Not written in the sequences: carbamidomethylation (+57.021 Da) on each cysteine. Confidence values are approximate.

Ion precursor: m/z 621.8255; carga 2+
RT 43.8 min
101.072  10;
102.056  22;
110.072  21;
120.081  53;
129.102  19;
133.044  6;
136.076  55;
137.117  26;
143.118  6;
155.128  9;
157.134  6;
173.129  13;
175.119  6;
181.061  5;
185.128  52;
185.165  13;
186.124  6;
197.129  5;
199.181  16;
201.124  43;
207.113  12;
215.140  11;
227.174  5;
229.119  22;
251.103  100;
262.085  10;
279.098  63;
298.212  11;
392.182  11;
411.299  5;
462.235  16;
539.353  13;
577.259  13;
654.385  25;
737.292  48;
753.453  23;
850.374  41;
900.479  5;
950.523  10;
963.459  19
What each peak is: {"185.128": "y1", "298.212": "y2", "411.299": "y3", "539.353": "y4", "654.385": "y5", "753.453": "y6", "900.479": "y7", "229.119": "b2", "201.124": "a2", "101.072": "imm. Q", "102.056": "imm. E"}
Peptide candidates:
1) VENM[Oxidation]VDQLLR[Label:13C(6)15N(4)] (confidence 99%)
Modified residues: oxidation on M4 and a heavy SILAC label on R10 | Chemical formula: C45[13C]6H89N11[15N]4O18S | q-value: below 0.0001 | Measured neutral mass: 1241.636 Da | Order taken from the database: V1-E2

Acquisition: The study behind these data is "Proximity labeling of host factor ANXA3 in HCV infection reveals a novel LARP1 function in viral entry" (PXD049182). Sample details: organism: Homo sapiens; hepatitis C virus; strain: Huh7.5; material: cell lysate streptavidin pull-down; extract: biotinylated proteins, streptavidin enrichment, in-gel trypsin digest. Proteins were subjected to digestion with trypsin. Recorded with HCD fragmentation (instrument: Q Exactive).